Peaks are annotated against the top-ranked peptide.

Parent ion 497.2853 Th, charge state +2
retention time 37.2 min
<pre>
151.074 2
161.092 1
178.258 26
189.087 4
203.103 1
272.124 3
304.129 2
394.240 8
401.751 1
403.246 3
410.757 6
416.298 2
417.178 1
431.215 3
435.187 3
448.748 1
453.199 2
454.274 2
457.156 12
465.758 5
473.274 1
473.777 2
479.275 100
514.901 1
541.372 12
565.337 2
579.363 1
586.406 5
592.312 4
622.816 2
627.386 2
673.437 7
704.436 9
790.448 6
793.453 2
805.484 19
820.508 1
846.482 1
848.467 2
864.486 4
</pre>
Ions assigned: 541.372: y5, 704.436: y6 +Y, 805.484: y7 +T, 403.246: y7(2+), 189.087: b2 +ST, 453.199: b4 +TY, 394.240: y7-H2O(2+), 272.124: b3-H2O, 435.187: b4-H2O, 161.092: a2
Call: STTYPVVVK
How sure: 0.90
Modifications: none
Chemical formula: C46H76N10O14
Precursor mass error: +1.8 ppm
Intensity explained: 24%
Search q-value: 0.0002
Protein: Synapsin-1 (SYN1, P17600)
Location: 261-269
Organism: Homo sapiens

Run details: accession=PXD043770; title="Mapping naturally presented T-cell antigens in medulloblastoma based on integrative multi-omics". Species sampled: Homo sapiens. Sample details: material: brain tumor tissue; clinical group: medulloblastoma; extract: HLA class I immunoprecipitation (W6/32). The peptides went into the measurement without being digested by a protease. MS/MS on Orbitrap Fusion Lumos, fragmentation by CID.